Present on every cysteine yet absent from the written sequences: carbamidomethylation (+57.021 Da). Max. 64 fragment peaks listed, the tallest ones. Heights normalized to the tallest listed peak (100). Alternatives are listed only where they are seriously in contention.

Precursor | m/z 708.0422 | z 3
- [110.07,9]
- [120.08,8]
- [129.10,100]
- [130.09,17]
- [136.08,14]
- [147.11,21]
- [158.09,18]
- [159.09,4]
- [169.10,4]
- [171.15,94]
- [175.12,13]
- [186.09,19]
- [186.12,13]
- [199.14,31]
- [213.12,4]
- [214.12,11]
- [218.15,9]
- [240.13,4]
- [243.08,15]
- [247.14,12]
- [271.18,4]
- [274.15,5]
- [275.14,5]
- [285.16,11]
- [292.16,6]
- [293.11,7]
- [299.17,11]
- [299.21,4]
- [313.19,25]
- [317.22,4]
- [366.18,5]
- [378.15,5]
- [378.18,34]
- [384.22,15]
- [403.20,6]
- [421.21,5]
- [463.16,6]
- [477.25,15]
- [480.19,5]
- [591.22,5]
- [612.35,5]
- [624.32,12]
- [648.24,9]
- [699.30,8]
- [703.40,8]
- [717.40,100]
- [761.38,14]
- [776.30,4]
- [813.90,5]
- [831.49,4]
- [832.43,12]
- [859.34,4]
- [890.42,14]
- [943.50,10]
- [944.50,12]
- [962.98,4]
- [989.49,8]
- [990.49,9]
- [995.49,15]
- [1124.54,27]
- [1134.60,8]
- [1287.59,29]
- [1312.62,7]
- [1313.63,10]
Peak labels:
- y1, 147.11
- y2, 218.15
- y3, 378.18
- y4, 477.25
- y5, 624.32
- y6, 761.38
- y7, 890.42
- y8, 989.49
- y10, 1312.62
- b2, 199.14
- b3, 313.19
- b4, 384.22
- y1-H2O, 129.10
- y1-NH3, 130.09
- a2, 171.15
- internal VNA, 285.16
- internal NAL, 299.17
- internal LGK, 299.21
- internal HVE, 366.18
- Imm-H, 110.07
- Imm-F, 120.08
- Imm-W, 159.09
- y8 iso1, 990.49
- y10 iso1, 1313.63
Leading candidate: VVNALGKQWHVEHFVCAK [0.99]
Chemical formula: C97H148N28O24S
Precursor error: +5.0 ppm
Explained intensity: 52%
From protein: LIM and senescent cell antigen-like-containing domain protein 2 (LIMS2, Q7Z4I7)
Protein positions: 209-226
Observed mass: 2121.105 Da
Looks chimeric with: KYEYDPNFAIR [z=2] - y1 175.12, b2 292.16, b3 421.21, b5 699.30, y6 717.40, y7 832.43, y8 995.49, y9 1124.54, y10 1287.59

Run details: Sample origin: Homo sapiens. Sample conditions: clinical group: histologically normal; time: adult; material: rectum; extract: basic reversed-phase peptide fractionation; method: basic reversed-phase fractionation, LTQ Orbitrap Elite; fraction: 04. Proteins were digested with trypsin. MS2 fragmentation method: HCD.